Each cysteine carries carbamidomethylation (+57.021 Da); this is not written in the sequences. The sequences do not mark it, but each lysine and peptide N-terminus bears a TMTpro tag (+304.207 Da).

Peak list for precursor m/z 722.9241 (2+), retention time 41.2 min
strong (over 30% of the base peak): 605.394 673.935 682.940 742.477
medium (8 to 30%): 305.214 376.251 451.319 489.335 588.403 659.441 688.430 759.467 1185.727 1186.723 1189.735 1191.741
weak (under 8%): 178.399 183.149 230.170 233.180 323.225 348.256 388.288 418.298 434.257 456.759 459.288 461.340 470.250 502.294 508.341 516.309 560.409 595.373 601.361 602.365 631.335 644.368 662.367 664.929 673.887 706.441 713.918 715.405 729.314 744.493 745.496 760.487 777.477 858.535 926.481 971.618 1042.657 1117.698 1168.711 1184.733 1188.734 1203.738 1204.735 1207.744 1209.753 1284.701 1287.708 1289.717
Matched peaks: {"precursor-H3PO4++": 673.935, "y(3)+": 605.394, "b(5)-H3PO4+": 742.477, "b(3)+": 588.403, "b(2)+": 489.335, "b(1)+": 376.251, "y(1)+": 451.319, "y(5)-H3PO4+": 759.467, "y(4)-H3PO4+": 688.430, "b(4)+": 659.441, "tag ion": 305.214, "y(2)+": 508.341, "y(7)-H3PO4+": 971.618, "y(6)-H3PO4+": 858.535, "a(1)+": 348.256, "precursor-H2O++": 713.918, "a(2)+": 461.340, "a(3)+": 560.409, "y(6)-NH3++": 470.250}
Best match: ALVAT[Phospho]PGK [confident]
Formula: C50[13C]14H112N11[15N]4O19P | Mass error: -0.8 ppm | Backbone bonds with an ion: 7 of 7 | Organism: Homo sapiens | Neutral mass: 1443.834 Da | Order not fixed by the main ion series: none

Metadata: The sample originates from Homo sapiens. Protease for the digest: trypsin. The instrument in this experiment was Orbitrap Fusion Lumos; ions were fragmented by HCD.